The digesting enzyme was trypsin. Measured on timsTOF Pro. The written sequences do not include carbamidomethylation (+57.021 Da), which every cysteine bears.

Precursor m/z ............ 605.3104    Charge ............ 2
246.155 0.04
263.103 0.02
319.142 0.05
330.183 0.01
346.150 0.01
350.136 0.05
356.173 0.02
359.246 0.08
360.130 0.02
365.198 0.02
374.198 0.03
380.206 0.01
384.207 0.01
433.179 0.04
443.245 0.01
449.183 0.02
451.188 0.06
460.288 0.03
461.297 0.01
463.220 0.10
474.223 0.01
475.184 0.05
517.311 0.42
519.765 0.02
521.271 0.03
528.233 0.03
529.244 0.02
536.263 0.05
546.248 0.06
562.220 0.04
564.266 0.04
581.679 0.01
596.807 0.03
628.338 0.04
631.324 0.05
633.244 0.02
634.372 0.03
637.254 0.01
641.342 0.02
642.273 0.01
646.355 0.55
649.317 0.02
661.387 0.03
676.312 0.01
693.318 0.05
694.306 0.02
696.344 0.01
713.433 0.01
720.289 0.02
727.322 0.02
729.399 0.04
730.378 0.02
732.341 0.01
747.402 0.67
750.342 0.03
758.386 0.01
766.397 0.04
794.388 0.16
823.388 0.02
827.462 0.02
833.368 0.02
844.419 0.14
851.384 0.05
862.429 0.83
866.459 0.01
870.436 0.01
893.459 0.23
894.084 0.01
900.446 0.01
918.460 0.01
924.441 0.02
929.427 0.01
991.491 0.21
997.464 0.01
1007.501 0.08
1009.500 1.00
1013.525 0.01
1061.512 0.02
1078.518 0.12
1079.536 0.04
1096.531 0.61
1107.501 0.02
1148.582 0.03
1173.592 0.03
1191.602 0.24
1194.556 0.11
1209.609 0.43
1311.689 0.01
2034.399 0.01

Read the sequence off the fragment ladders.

A precursor at m/z 605.3104 with charge 2+ means a neutral mass of 1208.606 Da.

y series, C-terminal residue first, counted from water plus a proton (19.018):
y2 246.155: +227.137 = perhaps A + R, or L/I + N, or Q + V (order unknown)
y3 359.246: +113.091 = L/I
y4 460.288: +101.042 = T
y5 517.311: +57.023 = G
y6 646.355: +129.044 = E
y7 747.402: +101.047 = T
y8 862.429: +115.027 = D
y9 1009.500: +147.071 = F
y10 1096.531: +87.031 = S
From the last y ion up to MH+: 113.08 = L/I

For the b series, read from the N-terminus and start from a proton (1.007):
b ion 463.220: +462.213 = an unassigned stretch
b ion 564.266: +101.046 = T
b ion 693.318: +129.052 = E
b ion 750.342: +57.024 = G
b ion 851.384: +101.042 = T
Remainder from the last b ion to MH+ minus water: 340.22 = an unassigned stretch

Result: LSFDTEGTL[227.137], incomplete where a mass is shown. L stands for leucine or isoleucine, which have the same mass.

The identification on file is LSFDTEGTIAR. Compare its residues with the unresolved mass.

- AR: calculated 227.138, observed 227.137
Its calculated mass is 1208.604 Da, and the precursor gives 1208.606.

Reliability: 99%
Marked peaks: y2+ = 246.155; int(FD) = 263.103; b3-H2O+ = 330.183; int(SFD) = 350.136; y3+ = 359.246; y7-H2O++ = 365.198; y7++ = 374.198; y4+ = 460.288; b4+ = 463.220; y5+ = 517.311; b5-H2O+ = 546.248; b5+ = 564.266; prec-NH3++ = 596.807; y6-H2O+ = 628.338; y6+ = 646.355; b6+ = 693.318; y7-H2O+ = 729.399; y7-NH3+ = 730.378; y7+ = 747.402; b7+ = 750.342; a8+ = 823.388; b8-H2O+ = 833.368; y8-H2O+ = 844.419; b8+ = 851.384; y8+ = 862.429; y9-H2O+ = 991.491; y9+ = 1009.500; y10-H2O+ = 1078.518; y10+ = 1096.531; prec+ = 1209.609